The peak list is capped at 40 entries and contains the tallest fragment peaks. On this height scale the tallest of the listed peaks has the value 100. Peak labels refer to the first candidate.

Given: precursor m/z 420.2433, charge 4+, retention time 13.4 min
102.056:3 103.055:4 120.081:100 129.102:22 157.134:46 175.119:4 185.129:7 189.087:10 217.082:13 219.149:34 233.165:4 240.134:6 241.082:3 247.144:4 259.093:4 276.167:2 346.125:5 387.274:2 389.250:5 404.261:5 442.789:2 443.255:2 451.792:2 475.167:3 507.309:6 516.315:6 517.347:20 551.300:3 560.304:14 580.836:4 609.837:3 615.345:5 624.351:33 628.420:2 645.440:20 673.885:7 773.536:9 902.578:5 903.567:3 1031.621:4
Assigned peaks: y3 404.261; y4 517.347; y5 645.440; y6 773.536; y6++ 387.274; y7 902.578; y7++ 451.792; y8 1031.621; y8++ 516.315; y9++ 580.836; y10++ 624.351; y11++ 673.885; b2 185.129; y1-H2O 129.102; y5-NH3 628.420; y7-H2O++ 442.789; y8-H2O++ 507.309; y10-H2O++ 615.345; a2 157.134; internal SE-CO 189.087; internal SE 217.082; internal FV-CO 219.149; internal EE-H2O 241.082; internal FV 247.144; internal EE 259.093; internal SEE 346.125; internal SEEE 475.167; imm. E 102.056; imm. F 120.081
Likeliest peptide: ALFVSEEEKKLTRK (almost certain, 99%)
PTMs: none | Molecular formula: C75H128N20O23 | Calculated monoisotopic mass: 1676.9461 Da | Error: -1.2 ppm | From protein: Complement factor B (CFB, P00751) | Observed mass: 1676.944 Da | Order taken from the database: A1-L2, T12-K14

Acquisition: Organism(s): Homo sapiens. Peptides were generated by digestion with trypsin. Spectra were acquired by HCD fragmentation.